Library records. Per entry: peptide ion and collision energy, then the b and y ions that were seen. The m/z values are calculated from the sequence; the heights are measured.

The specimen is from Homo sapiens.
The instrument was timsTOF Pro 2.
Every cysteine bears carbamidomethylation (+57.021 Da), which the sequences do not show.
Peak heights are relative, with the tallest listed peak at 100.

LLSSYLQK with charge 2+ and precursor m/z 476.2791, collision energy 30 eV
(314.2074,16) b3+
(388.2554,16) y3+
(551.3188,13) y4+
(564.3028,13) b5+
(638.3508,12) y5+
(725.3828,100) y6+
(838.4669,36) y7+

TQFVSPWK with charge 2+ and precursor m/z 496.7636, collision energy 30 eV
(430.2449,41) y3+
(517.2769,100) y4+
(616.3453,56) y5+
(763.4138,92) y6+
(891.4723,38) y7+

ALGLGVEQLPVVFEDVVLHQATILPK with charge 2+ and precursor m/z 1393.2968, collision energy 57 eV
(355.2340,10) b4+
(357.2496,100) y3+
(571.3813,89) y5+
(640.3665,69) b7+
(642.4185,61) y6+
(768.4250,84) b8+
(881.5091,66) b9+
(907.5359,62) y8+
(1077.6302,83) b11+
(1119.6885,80) y10+
(1333.7838,10) y12+